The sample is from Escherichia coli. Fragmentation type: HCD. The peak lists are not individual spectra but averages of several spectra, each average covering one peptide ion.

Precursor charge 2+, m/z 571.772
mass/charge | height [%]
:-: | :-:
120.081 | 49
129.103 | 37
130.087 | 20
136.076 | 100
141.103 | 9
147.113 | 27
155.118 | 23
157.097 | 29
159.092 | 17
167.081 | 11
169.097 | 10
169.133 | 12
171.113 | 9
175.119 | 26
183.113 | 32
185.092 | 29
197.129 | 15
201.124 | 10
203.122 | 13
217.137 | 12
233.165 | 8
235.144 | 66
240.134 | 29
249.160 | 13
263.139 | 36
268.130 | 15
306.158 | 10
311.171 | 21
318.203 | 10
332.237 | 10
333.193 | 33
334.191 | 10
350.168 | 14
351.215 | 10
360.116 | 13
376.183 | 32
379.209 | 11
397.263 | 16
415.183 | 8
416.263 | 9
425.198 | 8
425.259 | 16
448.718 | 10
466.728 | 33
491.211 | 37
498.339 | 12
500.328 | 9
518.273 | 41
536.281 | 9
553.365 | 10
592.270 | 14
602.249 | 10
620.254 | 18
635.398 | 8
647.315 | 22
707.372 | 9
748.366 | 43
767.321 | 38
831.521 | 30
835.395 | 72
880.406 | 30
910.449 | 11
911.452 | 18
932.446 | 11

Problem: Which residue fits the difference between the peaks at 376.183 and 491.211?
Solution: A residue mass of 115.027, that of asparagine (N) with deamidation, matches the observed gap of 115.028.

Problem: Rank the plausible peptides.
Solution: VYIFEN(deam)GGDK (confidence 0.99)

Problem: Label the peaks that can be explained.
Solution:
* 147.113 = y1
* 376.183 = y4
* 491.211 = y5
* 620.254 = y6
* 767.321 = y7
* 880.406 = y8
* 263.139 = b2
* 129.103 = y1-H2O
* 130.087 = y1-NH3
* 235.144 = a2
* 120.081 = Imm-F
* 136.076 = Imm-Y